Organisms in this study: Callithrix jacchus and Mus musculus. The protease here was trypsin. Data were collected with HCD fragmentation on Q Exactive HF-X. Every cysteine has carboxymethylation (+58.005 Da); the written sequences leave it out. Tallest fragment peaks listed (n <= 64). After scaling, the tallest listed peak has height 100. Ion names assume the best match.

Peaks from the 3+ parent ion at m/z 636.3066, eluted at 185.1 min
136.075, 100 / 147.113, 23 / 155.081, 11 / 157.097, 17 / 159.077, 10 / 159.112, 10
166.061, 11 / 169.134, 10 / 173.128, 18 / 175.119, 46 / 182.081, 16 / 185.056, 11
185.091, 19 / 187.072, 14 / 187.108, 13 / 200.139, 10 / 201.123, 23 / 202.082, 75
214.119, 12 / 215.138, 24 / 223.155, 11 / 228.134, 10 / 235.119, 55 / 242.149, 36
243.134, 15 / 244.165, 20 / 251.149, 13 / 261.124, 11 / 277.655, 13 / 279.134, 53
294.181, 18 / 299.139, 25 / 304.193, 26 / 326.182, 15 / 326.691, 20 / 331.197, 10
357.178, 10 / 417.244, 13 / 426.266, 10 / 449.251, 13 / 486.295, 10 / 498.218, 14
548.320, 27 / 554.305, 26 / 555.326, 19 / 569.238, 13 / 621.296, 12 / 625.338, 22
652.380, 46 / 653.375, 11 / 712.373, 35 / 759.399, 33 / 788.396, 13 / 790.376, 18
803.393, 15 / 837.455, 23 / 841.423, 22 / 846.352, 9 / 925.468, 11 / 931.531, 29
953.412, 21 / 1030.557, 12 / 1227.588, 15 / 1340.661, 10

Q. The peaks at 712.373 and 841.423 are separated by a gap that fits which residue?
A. Observed 129.050, residue mass 129.043, matched to glutamate (E).

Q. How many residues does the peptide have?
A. Peptide length = 17 residues.

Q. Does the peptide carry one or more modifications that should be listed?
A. No, there is none to report.

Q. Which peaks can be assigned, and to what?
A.
- 175.12: y1
- 417.24: y3
- 554.31: y4
- 277.66: y4^2
- 625.34: y5
- 712.37: y6
- 841.42: y7
- 1227.59: y11
- 1340.66: y12
- 202.08: b2
- 953.41: b9
- 185.06: b2-17
- 621.30: internal-PHLSAD

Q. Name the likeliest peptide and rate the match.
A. SNMPHLSADIESAHIER (99%)

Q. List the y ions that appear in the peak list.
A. y1, y3, y4, y5, y6, y7, y11 and y12.